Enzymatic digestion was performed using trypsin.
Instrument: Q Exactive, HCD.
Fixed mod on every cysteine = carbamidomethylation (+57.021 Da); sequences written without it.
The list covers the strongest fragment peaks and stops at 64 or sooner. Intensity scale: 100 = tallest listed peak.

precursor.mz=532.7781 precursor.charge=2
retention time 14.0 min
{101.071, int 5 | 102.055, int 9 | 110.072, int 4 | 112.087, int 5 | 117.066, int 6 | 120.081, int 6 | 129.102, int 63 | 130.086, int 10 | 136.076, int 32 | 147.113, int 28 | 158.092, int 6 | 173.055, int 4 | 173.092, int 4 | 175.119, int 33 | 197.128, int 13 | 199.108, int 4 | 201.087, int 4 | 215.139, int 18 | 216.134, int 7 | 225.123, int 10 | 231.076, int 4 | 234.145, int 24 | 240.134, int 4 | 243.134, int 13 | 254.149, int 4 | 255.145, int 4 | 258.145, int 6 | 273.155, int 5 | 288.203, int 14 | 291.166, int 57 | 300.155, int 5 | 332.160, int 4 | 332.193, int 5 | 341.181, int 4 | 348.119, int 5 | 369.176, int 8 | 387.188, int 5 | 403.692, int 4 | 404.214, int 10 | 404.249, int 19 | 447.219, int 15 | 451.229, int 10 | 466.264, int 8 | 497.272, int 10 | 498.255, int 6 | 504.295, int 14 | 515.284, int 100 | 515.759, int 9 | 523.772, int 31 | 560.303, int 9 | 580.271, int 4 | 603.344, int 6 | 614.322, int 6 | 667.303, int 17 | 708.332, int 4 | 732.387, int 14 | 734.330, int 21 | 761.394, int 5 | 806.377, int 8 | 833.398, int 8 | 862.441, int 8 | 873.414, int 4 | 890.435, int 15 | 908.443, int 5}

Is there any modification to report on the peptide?
No, none.

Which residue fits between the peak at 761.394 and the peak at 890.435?
The gap equals 129.041 and corresponds to glutamate (E), which has a residue mass of 129.043.

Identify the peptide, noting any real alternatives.
1. QLRSEFER [very strong]

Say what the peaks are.
- a_1+, 101.071
- imm E, 102.055
- imm R-NH3, 112.087
- imm F, 120.081
- y_1-NH3+, 158.092
- y_1+, 175.119
- b_2-NH3+, 225.123
- y_6-NH3++, 403.692
- y_3+, 451.229
- precursor-H2O++, 523.772
- y_4+, 580.271
- b_5+, 614.322
- y_5+, 667.303
- b_6+, 761.394
- y_6-NH3+, 806.377
- a_7+, 862.441
- b_7-NH3+, 873.414
- b_7+, 890.435

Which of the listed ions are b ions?
b5, b6 and b7.